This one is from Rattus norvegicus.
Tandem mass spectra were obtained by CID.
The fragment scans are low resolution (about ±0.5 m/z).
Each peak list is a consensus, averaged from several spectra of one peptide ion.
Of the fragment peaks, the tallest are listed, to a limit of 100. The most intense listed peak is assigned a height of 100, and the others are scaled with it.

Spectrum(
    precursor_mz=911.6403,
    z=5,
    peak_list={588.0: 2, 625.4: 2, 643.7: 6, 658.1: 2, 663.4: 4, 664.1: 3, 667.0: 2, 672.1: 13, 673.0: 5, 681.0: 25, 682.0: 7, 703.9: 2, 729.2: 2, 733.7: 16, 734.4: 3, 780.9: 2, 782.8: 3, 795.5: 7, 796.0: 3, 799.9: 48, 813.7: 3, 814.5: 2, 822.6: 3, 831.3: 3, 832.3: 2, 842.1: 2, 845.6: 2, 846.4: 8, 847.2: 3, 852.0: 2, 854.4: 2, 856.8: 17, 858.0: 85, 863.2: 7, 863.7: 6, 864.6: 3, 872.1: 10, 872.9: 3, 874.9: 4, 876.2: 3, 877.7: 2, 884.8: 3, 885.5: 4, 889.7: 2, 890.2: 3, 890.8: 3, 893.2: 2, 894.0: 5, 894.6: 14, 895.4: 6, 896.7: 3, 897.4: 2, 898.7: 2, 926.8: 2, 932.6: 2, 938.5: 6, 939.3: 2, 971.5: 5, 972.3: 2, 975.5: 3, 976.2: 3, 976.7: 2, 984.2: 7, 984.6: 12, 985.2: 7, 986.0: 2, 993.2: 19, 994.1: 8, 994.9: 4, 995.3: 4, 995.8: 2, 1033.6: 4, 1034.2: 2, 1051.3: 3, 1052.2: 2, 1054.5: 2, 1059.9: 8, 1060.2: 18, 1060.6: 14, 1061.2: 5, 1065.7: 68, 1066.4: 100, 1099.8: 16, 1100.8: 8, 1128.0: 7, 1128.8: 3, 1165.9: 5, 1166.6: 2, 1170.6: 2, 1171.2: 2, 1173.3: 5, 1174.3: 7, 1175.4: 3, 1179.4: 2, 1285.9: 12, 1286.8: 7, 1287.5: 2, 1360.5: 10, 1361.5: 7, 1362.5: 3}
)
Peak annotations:
- y18++, 1099.8
- y21++, 1285.9
- y27+++, 1065.7
- b7, 831.3
- b9, 1060.2
- b10, 1174.3
- b11, 1360.5
- b11++, 681.0
- b15++, 872.1
- b17++, 993.2
- b7 13C, 832.3
- b10 13C, 1175.4
- b11 13C, 1361.5
Proposed sequence: HSGFC[Carbamidomethyl]LETQNWPDAVNQPQFPPILLRPGEEYNHTTWFK
Estimated probability: 0.90
Competing matches: none
Modified residues: carbamidomethylation on C5
Molecular formula: C209H297N55O59S
Cleavages seen: 7 of 37
Protein: Galactose mutarotase (Galm, Q66HG4)